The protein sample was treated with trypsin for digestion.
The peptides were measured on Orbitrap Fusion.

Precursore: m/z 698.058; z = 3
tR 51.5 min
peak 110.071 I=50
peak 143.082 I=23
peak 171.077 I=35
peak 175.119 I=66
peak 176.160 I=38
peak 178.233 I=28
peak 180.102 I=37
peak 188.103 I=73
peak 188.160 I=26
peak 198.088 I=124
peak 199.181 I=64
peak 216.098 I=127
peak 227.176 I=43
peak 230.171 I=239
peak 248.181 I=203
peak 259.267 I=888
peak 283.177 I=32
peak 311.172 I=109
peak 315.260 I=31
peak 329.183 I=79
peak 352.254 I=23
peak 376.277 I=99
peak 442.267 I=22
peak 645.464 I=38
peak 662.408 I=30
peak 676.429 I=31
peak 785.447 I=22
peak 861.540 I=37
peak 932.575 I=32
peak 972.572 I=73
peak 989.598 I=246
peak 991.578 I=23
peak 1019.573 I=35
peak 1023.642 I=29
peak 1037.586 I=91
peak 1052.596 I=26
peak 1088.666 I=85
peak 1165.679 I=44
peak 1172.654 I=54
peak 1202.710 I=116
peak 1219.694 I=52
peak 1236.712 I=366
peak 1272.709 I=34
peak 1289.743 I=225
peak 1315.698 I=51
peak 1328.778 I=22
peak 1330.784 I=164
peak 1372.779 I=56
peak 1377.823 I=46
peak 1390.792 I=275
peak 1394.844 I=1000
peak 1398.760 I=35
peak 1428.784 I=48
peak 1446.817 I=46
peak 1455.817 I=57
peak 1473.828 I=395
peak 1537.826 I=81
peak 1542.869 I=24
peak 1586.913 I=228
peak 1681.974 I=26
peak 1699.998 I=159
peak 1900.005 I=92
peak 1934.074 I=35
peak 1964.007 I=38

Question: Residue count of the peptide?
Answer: Residue count: 17.

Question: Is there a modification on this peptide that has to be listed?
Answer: Yes, it is modified: oxidation on M6 and a TMT 6/10/11-plex tag on K16.

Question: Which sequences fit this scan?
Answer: NTILIM(ox)TSNVGASELK(tmt)R
Conf.: 0.99

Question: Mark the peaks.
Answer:
* 175.119 = y(1)
* 188.103 = a(2)
* 198.088 = b(2)-H2O
* 216.098 = b(2)
* 230.171 = cleaved tag
* 311.172 = b(3)-H2O
* 329.183 = b(3)
* 442.267 = b(4)
* 645.464 = y(3)
* 861.540 = y(5)
* 932.575 = y(6)
* 972.572 = y(7)-NH3
* 989.598 = y(7)
* 1088.666 = y(8)
* 1202.710 = y(9)
* 1272.709 = y(10)-NH3
* 1289.743 = y(10)
* 1372.779 = y(11)-H2O
* 1390.792 = y(11)
* 1473.828 = y(12)-CH4SO
* 1537.826 = y(12)
* 1586.913 = y(13)-CH4SO
* 1699.998 = y(14)-CH4SO

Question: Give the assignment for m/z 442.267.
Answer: m/z 442.267 represents b(4), namely the first 4 residues (NTIL), charge 1+.

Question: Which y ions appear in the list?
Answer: y1, y3, y5, y6, y7, y8, y9, y10, y11 and y12.

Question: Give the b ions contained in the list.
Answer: b2, b3 and b4.

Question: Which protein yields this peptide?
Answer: Negative regulator of genetic competence ClpC/MecB (clpC, P37571), residues 651 to 667.